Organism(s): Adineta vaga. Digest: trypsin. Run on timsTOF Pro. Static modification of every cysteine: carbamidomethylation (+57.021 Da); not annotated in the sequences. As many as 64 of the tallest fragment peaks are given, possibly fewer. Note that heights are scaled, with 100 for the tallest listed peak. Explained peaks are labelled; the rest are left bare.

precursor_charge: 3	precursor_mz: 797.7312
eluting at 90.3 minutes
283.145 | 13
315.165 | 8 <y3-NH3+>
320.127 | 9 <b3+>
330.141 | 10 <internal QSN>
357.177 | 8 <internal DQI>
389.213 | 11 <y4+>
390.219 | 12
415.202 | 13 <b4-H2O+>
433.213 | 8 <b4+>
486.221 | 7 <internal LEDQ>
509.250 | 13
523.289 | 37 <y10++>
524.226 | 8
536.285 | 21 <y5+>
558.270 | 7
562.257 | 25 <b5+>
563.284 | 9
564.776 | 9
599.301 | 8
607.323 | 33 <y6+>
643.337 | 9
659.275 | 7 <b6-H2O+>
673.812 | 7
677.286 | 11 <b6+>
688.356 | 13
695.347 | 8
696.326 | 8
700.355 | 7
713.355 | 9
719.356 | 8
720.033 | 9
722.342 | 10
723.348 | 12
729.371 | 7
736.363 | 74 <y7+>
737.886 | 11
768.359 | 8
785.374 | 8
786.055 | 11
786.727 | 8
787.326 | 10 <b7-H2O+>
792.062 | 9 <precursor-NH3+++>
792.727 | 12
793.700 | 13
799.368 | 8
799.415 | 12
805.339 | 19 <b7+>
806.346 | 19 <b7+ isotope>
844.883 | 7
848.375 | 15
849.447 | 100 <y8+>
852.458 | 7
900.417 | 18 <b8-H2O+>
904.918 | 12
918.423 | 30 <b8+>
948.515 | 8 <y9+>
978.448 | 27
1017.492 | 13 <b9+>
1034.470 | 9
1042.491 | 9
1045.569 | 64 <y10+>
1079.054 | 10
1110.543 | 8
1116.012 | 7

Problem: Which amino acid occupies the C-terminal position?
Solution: Lysine (K).

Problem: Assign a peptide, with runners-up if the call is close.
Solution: SMTLEDQIVQSNPVLEAFGNAK - 99%